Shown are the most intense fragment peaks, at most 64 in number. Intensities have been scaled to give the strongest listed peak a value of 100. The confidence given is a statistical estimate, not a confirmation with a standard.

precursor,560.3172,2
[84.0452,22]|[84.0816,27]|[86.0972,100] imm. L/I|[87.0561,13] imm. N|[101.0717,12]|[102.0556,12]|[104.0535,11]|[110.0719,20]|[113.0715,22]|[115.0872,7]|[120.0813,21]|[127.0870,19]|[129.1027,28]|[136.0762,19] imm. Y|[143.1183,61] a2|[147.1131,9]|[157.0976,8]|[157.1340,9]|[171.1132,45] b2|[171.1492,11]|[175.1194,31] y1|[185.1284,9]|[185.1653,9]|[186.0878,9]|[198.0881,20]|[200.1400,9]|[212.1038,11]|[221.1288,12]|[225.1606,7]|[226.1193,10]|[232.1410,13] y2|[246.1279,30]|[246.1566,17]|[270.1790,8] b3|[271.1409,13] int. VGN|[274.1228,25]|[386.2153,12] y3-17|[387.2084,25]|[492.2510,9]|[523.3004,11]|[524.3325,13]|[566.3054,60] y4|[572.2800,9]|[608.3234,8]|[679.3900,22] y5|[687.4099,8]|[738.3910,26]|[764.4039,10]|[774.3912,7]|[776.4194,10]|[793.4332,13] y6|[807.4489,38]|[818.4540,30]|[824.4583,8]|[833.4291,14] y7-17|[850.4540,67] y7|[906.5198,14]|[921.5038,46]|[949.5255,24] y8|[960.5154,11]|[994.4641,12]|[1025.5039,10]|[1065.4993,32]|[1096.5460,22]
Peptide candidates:
  GIVGNIYK[Carbamyl]GR: 90%
Modified residues: carbamylation on K8; Calculated monoisotopic mass: 1118.6196 Da; Precursor error: +0.2 ppm; Precursor neutral mass: 1118.620 Da

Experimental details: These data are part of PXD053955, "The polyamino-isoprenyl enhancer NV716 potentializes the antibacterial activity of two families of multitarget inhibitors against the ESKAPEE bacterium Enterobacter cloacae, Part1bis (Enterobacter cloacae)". The sample was prepared from Enterobacter cloacae. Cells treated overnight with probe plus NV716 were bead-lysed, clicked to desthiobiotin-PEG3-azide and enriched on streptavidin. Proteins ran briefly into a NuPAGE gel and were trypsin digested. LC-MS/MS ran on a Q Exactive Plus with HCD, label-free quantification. Conditions of this sample: strain: ATCC 23355; material: cell lysate; extract: streptavidin enrichment of click-labelled proteins. The proteins were cleaved with trypsin. Acquisition was done on Q Exactive Plus. Charge deconvolution was applied to those fragments whose charge was readable.